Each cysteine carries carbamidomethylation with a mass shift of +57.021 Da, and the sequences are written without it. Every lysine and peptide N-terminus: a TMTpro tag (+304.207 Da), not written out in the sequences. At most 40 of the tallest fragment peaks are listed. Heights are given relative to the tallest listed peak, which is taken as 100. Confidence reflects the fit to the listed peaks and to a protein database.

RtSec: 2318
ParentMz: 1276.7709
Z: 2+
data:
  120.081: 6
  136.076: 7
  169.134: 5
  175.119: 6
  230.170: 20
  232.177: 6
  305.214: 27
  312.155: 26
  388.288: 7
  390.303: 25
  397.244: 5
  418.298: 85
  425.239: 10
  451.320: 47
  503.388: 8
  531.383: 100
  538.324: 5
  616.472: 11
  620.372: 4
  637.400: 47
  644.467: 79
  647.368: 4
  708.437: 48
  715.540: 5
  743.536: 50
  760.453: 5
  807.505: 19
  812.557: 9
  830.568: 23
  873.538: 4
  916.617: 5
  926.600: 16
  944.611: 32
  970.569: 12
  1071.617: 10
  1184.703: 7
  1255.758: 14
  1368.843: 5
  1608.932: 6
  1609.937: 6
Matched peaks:
  451.320 y1
  637.400 y2
  708.437 y3
  807.505 y4
  970.569 y5
  1071.617 y6
  1184.703 y7
  1608.932 y11
  418.298 b1
  531.383 b2
  644.467 b3
  743.536 b4
  830.568 b5
  944.611 b6
  1255.758 b9
  1368.843 b10
  620.372 y2-NH3
  812.557 b5-H2O
  926.600 b6-H2O
  390.303 a1
  503.388 a2
  616.472 a3
  715.540 a4
  916.617 a6
  312.155 internal PVD
  425.239 internal PVDI
  538.324 internal PVDIL
  136.076 Imm-Y
  305.214 whole tag
  1609.937 y11 iso1
Possible identities:
1) LLIVSNPVDILTYVAWK (99%)
Calculated monoisotopic mass: 2551.5275 Da
Explained intensity: 92%
Bond coverage: 14 of 16
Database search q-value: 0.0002
Protein match: L-lactate dehydrogenase A chain (Ldha, P06151)
Residues: 133-149
Species: Mus musculus
Neutral mass: 2551.527 Da

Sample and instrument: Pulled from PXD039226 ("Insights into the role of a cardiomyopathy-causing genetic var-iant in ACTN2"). Species: Mus musculus. The study asks how the cardiomyopathy-causing Actn2 p.Met228Thr missense variant affects the developing heart, using homozygous mouse embryos, which die before birth. Ventricles from wild-type and homozygous E15.5 embryos (6 per group) were compared by TMT-labelled quantitative proteomics, multiplexed in a single run. The sample: strain: C57BL/6J; material: embryonic heart ventricle; time: embryonic day 15.5; multiplexed genotypes: wild type and homozygous Actn2 p.Met228Thr (6 each). The proteins underwent trypsin digestion. Analysis was carried out on Q Exactive HF.